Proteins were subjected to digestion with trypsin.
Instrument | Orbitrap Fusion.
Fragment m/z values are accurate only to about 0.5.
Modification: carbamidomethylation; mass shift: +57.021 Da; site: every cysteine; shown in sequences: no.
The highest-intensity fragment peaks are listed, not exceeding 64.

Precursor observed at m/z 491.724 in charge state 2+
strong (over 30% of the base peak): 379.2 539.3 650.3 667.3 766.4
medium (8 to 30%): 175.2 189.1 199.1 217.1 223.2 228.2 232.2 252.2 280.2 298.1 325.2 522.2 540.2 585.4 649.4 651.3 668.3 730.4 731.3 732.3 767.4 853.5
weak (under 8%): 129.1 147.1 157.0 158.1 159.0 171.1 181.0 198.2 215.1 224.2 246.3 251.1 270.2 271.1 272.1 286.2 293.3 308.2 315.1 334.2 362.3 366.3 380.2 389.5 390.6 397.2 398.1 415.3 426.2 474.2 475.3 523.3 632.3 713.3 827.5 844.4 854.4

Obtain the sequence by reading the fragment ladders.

With a charge of 2+, the precursor at m/z 491.724 amounts to 981.433 Da as a neutral molecule.

y series read C-terminus first; origin at water plus a proton (19.018):
y1 175.2: +156.2 = R
y2 232.2: +57.0 = G
y3 379.2: +147.0 = F
y4 539.3: +160.1 = C(+57.02)
y5 667.3: +128.0 = K/Q
y6 766.4: +99.1 = V
y7 853.5: +87.1 = S
Mass difference, last y ion to MH+: 128.9 = E

Peptide matched to the spectrum: ESVQCFGR, computed mass 981.434 Da. The mass differences alone cannot distinguish K from Q.

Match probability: 99%
Fragment ions:
- 175.2: y1
- 232.2: y2
- 379.2: y3
- 539.3: y4
- 270.2: y4++
- 667.3: y5
- 334.2: y5++
- 766.4: y6
- 853.5: y7
- 217.1: b2
- 157.0: y1-H2O
- 215.1: y2-NH3
- 362.3: y3-NH3
- 522.2: y4-NH3
- 650.3: y5-NH3
- 199.1: b2-H2O
- 298.1: b3-H2O
- 426.2: b4-H2O
- 189.1: a2
- 380.2: y3 iso1
- 523.3: y4-NH3 iso1
- 540.2: y4 iso1
- 651.3: y5-NH3 iso1
- 668.3: y5 iso1
- 767.4: y6 iso1
- 854.4: y7 iso1